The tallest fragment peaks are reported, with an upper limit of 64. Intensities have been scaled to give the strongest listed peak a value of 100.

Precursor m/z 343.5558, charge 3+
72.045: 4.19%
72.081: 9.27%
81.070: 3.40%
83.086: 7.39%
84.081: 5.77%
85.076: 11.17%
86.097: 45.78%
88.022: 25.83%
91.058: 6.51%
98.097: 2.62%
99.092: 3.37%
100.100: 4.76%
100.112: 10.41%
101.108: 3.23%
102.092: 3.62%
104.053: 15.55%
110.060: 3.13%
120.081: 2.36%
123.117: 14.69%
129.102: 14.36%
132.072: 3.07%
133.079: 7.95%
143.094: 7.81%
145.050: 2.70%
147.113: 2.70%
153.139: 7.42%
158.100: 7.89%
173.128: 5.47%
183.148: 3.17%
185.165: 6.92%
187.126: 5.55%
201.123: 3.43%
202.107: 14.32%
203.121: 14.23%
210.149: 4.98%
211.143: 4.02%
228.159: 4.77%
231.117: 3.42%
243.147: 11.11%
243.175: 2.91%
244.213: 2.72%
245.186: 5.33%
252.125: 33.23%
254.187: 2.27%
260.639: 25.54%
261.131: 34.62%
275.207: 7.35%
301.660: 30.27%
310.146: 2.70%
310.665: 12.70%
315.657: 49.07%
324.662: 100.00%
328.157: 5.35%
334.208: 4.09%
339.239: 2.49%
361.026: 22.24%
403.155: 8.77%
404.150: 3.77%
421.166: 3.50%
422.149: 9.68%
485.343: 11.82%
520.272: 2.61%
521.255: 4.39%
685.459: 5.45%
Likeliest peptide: MVISIPIKK
Match confidence: confident, 99%
Chemical formula: C48H89N11O11S | Calculated monoisotopic mass: 1027.6464 Da | Precursor error: -0.8 ppm
Peak assignments: 72.081 = imm(V), 84.081 = imm(K-NH3), 86.097 = imm(L/I), 101.108 = imm(K), 104.053 = imm(M), 129.102 = y1-H2O, 147.113 = y1, 203.121 = a2, 231.117 = b2, 243.175 = y4++, 275.207 = y2, 485.343 = y4, 685.459 = y6

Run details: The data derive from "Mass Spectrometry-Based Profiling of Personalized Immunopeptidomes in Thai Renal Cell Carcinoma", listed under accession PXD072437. The sample under study is from Homo sapiens. Sample conditions: material: kidney tumour tissue; clinical group: renal cell carcinoma; extract: HLA class I immunopeptides (W6/32 immunoprecipitation); fraction: 3. These peptides were analyzed without prior protease digestion. Spectra were acquired on Q Exactive HF.